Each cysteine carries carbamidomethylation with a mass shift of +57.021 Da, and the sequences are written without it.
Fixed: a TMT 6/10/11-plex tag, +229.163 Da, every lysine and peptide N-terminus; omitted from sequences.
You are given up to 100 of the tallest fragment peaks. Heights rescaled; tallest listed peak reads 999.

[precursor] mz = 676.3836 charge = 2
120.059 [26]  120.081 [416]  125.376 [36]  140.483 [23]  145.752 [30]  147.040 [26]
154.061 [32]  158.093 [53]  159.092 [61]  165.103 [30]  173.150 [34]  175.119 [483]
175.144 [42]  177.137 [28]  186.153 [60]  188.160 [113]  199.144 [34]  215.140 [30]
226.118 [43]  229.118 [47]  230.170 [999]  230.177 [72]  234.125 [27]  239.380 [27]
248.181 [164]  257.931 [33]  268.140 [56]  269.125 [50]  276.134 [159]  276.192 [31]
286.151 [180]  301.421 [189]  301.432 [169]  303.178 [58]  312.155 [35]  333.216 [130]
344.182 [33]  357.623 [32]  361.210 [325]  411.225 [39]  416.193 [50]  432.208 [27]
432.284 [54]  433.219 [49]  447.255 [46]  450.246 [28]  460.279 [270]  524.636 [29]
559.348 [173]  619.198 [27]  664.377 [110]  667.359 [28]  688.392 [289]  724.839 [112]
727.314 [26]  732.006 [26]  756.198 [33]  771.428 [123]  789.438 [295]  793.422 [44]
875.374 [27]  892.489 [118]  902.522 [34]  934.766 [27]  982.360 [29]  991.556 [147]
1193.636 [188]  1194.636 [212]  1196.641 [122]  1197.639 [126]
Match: MVVETLFQR (99%)
Chemical formula: C58[13C]4H103N14[15N]O16S
Bonds covered: 8 of 8
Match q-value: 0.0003
Ion assignments:
120.081	immonium F
158.093	y1-NH3+
175.119	y1+
199.144	int VV
215.140	int TL
229.118	int VE
230.170	intact tag
276.134	int FQ
286.151	y2-NH3+
303.178	y2+
333.216	a1+
344.182	int ETL
361.210	b1+
432.284	a2+
433.219	y3-NH3+
450.246	y3+
460.279	b2+
559.348	b3+
664.377	y5+
688.392	b4+
771.428	b5-H2O+
789.438	b5+
793.422	y6+
892.489	y7+
902.522	b6+
991.556	y8+

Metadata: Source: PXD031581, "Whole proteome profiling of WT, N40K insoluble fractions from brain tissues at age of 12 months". Species sampled: Mus musculus. The sample: run type: fraction series; material: hippocampus; time: 12 months of age; extract: RIPA-insoluble fraction (8 M urea, 2% SDS); tmt mix: wild type and N40K transgenic; fraction: 34. Proteolytic enzyme: trypsin. Note that the data were acquired on Q Exactive HF with HCD fragmentation.